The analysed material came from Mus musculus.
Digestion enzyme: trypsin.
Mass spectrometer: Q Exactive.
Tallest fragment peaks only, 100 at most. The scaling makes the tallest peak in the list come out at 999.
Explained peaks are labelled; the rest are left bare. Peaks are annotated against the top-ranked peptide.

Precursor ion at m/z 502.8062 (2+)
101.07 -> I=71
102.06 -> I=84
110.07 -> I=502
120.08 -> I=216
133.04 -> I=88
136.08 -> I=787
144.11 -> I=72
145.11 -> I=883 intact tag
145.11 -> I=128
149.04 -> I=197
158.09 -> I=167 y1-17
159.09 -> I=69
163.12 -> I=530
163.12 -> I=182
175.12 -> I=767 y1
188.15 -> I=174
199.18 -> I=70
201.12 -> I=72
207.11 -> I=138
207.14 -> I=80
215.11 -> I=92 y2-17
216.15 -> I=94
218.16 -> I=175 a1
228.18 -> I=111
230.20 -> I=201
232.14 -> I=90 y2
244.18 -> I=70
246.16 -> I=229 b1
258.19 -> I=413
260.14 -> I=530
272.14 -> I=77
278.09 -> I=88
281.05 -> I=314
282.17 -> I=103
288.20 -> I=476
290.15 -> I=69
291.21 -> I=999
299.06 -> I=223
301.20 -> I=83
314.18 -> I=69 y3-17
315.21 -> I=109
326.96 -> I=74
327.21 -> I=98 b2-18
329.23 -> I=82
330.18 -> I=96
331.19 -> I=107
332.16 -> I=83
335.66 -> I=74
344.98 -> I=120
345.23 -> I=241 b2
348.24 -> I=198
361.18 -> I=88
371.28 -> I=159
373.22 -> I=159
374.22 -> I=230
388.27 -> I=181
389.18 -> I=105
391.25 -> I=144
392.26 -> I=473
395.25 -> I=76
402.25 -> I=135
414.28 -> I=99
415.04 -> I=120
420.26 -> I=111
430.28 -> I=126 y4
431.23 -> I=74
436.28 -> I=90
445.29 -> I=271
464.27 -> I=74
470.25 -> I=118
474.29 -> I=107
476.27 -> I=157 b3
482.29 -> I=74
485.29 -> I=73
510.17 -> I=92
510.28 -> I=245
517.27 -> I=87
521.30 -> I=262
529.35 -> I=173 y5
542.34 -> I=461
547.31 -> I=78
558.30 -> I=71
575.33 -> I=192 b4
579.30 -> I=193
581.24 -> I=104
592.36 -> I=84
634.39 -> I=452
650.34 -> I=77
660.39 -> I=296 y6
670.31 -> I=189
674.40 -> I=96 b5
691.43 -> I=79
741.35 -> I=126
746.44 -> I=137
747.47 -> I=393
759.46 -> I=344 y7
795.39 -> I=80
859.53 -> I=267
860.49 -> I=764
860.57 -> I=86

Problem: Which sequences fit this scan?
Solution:
1) [iTRAQ4plex]-TVMVVVGR | 0.99

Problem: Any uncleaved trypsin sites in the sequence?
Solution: The peptide contains none.

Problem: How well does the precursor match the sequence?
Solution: The calculated m/z is 502.8058, so the error is +0.8 ppm.

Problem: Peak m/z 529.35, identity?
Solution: Peak m/z 529.35 -> y5: the last 5 residues (VVVGR), charge 1+.